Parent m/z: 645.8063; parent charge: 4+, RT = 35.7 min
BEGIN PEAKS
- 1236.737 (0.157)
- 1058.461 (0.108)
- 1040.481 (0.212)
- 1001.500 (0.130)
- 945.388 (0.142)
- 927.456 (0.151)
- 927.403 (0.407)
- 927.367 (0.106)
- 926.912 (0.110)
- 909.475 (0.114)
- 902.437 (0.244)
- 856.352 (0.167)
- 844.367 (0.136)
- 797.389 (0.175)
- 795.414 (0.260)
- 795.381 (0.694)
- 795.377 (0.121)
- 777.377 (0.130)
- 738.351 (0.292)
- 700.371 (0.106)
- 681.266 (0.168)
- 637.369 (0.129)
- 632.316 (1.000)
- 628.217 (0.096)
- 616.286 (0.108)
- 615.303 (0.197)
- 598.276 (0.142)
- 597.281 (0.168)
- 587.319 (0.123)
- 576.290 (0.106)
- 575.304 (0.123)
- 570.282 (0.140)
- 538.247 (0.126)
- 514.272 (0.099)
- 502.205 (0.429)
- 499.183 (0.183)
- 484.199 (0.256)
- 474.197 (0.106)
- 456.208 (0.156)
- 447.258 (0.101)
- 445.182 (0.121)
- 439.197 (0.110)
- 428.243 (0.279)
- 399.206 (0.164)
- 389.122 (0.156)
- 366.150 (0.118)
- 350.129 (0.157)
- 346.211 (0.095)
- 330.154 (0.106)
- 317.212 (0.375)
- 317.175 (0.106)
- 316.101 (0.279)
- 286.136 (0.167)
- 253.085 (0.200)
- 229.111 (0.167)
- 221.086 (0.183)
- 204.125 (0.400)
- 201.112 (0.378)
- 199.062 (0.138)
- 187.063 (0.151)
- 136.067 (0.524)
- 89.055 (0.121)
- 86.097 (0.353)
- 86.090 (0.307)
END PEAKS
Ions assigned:
- 317.212: y2
- 575.304: y4
- 632.316: y5
- 795.381: y6
- 926.912: y15²⁺
- 286.136: b3
- 502.205: b5
- 615.303: b6
- 428.243: y3-H2O
- 777.377: y6-H2O
- 484.199: b5-H2O
- 597.281: b6-H2O
- 350.129: internal-YGE
- 86.097: L/I immonium
Suggested sequence: LGDTDLIAEVEHDYTIYGEELK(+57.02)
Probability correct: 0.35
Neutral mass: 2579.196 Da

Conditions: Sample details: organism: Helicobacter pylori. Digestion of the proteins employed trypsin.